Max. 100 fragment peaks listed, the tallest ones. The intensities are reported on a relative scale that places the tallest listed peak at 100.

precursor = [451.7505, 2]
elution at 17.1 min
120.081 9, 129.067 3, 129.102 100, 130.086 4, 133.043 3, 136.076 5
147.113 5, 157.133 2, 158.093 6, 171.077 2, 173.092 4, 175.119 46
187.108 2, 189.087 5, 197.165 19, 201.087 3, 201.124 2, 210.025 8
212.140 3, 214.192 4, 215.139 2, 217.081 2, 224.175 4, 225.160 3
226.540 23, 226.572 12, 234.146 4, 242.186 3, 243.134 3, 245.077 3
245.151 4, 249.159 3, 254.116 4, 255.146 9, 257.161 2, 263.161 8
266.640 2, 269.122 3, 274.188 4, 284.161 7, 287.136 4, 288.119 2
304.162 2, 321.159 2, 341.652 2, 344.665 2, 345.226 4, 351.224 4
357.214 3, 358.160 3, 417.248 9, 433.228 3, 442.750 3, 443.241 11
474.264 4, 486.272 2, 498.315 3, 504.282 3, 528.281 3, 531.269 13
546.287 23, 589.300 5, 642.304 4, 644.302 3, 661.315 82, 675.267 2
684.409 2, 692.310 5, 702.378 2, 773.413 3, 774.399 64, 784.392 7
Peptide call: KIDEIER
Confidence in the match: confident
Modifications: none
Theoretical neutral mass: 901.4869 Da
Precursor mass error: -0.5 ppm
Explained intensity: 45%
Backbone bonds with an ion: 6 of 6
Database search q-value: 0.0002
Protein: DNA-directed RNA polymerase subunit beta' (rpoC, H9UF08)
Stretches of unproven order: none
Fragment assignments: 158.093 y1-NH3+, 175.119 y1+, 214.192 a2+, 215.139 EI-CO internal, 217.081 DE-CO internal, 224.175 b2-H2O+, 225.160 b2-NH3+, 242.186 b2+, 243.134 EI internal, 245.077 DE internal, 287.136 y2-NH3+, 304.162 y2+, 357.214 b3+, 358.160 IDE internal, 417.248 y3+, 443.241 precursor-NH3++, 528.281 y4-H2O+, 546.287 y4+, 661.315 y5+, 774.399 y6+
Another precursor seems to contribute: KALDEVAR (2+), giving 345.226 y3+, 474.264 y4+, 702.378 y6+, 773.413 y7+

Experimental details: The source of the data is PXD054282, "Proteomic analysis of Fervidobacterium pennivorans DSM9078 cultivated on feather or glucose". The sample was prepared from Fervidobacterium pennivorans DSM 9078. Sample details: strain: DSM 9078; genome: CP003260. Protein cleavage by trypsin. Data acquired on Orbitrap Exploris 480.